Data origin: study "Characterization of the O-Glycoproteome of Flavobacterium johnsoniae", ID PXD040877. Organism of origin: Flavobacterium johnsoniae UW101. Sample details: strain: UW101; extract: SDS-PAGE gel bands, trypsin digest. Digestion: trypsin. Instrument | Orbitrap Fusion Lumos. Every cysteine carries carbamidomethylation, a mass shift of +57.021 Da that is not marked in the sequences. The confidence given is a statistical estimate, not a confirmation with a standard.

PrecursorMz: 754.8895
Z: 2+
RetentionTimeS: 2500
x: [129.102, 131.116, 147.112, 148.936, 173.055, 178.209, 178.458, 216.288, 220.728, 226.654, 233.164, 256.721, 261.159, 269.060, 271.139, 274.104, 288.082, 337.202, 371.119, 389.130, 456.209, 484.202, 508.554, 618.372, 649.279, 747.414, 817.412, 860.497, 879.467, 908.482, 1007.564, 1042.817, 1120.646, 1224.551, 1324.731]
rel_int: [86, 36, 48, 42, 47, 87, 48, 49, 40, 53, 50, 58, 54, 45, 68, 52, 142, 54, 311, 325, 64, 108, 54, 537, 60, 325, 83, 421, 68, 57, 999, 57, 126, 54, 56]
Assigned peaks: 147.112: y1 +K; 618.372: y5; 747.414: y6 +E; 860.497: y7 +I; 1007.564: y8 +F; 1120.646: y9 +I; 173.055: b2 +DG; 288.082: b3 +D; 389.130: b4 +T; 649.279: b6 +IF; 129.102: y1-H2O; 371.119: b4-H2O; 484.202: b5-H2O; 233.164: internal IF-CO; 261.159: internal IF; 274.104: internal GDT
Putative peptide: DGDTIFIEPFRAK - near certain
Chemical formula: C69H105N17O21 | Calculated monoisotopic mass: 1507.7671 Da | Bond coverage: 8 of 12 | Order not fixed by the main ion series: D1-G2, P9-A12